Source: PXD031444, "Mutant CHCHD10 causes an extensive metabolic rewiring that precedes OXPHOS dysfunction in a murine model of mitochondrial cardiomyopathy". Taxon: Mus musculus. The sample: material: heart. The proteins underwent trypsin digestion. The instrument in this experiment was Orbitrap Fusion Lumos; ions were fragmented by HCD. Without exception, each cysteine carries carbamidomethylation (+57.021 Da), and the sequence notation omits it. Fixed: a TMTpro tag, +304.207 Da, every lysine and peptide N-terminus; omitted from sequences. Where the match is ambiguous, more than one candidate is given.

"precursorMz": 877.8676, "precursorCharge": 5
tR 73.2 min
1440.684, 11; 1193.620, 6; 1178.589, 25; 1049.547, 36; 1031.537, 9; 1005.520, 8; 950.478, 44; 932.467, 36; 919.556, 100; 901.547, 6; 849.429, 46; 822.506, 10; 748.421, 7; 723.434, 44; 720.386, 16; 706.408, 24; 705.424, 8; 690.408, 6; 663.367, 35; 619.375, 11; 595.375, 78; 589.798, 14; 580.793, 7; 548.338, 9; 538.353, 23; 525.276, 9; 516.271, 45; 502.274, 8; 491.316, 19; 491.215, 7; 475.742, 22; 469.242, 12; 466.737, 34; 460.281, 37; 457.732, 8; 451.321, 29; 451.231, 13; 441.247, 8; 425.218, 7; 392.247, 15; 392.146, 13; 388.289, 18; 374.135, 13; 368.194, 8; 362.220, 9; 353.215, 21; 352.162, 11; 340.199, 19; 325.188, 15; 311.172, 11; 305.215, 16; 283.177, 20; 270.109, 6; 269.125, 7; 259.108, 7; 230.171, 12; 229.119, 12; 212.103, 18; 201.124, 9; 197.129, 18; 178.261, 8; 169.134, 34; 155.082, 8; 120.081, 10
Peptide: SVGDGETVEFDVVEGEKGAEAANVTGPGGVPVQGSK (0.90)
Mods: only the fixed ones | Elemental formula: C171[13C]21H309N43[15N]6O66 | Calculated mass: 4384.2856 Da | Mass error: +3.7 ppm | Matched intensity: 76% | Cleavages seen: 17 of 35 | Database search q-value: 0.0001 | From protein: Y-box-binding protein 1 (Ybx1, P62960) | Organism: Mus musculus | Measured neutral mass: 4384.302 Da | Residues the ladder does not order: F10-D11, V12-K17, G18-V30
Annotated peaks:
120.081  imm(F)
155.082  internal-GP
169.134  internal-VP-CO
197.129  internal-VP
201.124  internal-TV
212.103  internal-GPG
229.119  internal-VE
269.125  internal-GPGG
305.215  intact tag
311.172  internal-PGGV
325.188  internal-PVQ
353.215  y4-H2O^2
362.220  y4^2
374.135  internal-EFD-H2O
392.146  internal-EFD
392.247  b1
451.321  y1
460.281  y6^2
469.242  internal-PVQGS
491.215  internal-VEFD
491.316  b2
538.353  y2
548.338  b3
595.375  y3
619.375  internal-GEK
663.367  b4
690.408  internal-EKGA
705.424  y4-H2O
706.408  y4-NH3
720.386  b5
723.434  y4
748.421  internal-EGEK
822.506  y5
849.429  b6
901.547  y6-H2O
919.556  y6
932.467  b7-H2O
950.478  b7
1031.537  b8-H2O
1049.547  b8
1178.589  b9
1193.620  b17^2
1440.684  b11